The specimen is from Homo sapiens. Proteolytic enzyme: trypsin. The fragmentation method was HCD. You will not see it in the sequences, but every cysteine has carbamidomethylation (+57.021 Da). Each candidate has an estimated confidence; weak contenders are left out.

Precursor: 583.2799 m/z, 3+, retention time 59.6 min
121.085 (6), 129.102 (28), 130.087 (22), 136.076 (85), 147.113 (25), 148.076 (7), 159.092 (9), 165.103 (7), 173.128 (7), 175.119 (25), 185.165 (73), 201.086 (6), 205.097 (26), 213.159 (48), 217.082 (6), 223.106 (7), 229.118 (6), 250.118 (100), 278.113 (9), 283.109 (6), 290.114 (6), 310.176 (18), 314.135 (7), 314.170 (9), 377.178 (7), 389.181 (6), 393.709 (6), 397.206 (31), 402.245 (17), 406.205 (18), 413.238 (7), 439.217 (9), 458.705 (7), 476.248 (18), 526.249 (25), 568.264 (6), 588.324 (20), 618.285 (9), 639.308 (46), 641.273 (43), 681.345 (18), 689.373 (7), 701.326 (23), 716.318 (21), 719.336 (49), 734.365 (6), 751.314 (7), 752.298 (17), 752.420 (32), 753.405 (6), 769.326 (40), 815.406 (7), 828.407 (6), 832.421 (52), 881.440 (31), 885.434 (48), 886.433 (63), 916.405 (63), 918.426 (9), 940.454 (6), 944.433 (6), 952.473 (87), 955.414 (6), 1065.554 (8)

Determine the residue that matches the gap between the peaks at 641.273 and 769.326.
Taking the difference yields 128.053, in agreement with glutamine (Q), residue mass 128.059.

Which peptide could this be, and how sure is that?
KYNPDTLFQDESYK
Probability: 99%

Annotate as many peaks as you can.
y1 (147.113) | y2 (310.176) | y3 (397.206) | y4 (526.249) | y5 (641.273) | y6 (769.326) | y7 (916.405) | y7^2 (458.705) | b3 (406.205) | b5 (618.285) | b6 (719.336) | b7 (832.421) | y1-H2O (129.102) | y1-NH3 (130.087) | y6-H2O (751.314) | y6-NH3 (752.298) | b3-NH3 (389.181) | b6-H2O (701.326) | b7-NH3 (815.406) | PDT internal (314.135) | Y immonium (136.076)

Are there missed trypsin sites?
Total missed: 1 (after K1).